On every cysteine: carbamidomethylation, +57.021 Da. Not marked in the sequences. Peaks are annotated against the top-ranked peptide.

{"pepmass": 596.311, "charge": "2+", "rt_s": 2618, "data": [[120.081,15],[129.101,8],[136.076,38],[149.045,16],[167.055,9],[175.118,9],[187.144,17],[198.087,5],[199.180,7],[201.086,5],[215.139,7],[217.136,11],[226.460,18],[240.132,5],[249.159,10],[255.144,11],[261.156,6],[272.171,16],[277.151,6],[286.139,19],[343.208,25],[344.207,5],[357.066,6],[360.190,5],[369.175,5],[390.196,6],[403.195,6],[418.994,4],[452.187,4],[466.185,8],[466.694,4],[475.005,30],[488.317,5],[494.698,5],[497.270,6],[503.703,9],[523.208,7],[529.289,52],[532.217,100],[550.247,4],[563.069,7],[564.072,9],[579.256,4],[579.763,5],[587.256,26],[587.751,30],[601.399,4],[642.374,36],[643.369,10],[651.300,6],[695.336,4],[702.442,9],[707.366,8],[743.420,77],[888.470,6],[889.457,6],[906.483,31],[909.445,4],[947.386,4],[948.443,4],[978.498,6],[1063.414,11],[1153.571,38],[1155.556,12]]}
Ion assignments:
743.420 → y6
529.289 → y4
136.076 → immonium Y
642.374 → y5
906.483 → y7
343.208 → y3
286.139 → b3
272.171 → y2
255.144 → y2-NH3
175.118 → y1
888.470 → y7-H2O
889.457 → y7-NH3
550.247 → b5
Suggested sequence: GDLYTLWAPR
P(correct): 99%
PTMs: none; Elemental formula: C56H82N14O15; Matched intensity: 37%; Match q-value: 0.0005

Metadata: The sample: organism: Mycobacterium smegmatis; material: cell lysate immunoprecipitate; treatment: anti-FLAG pull-down; time: 12 h growth. Digestion: trypsin. MS instrument: orbitrap | fragmentation: HCD.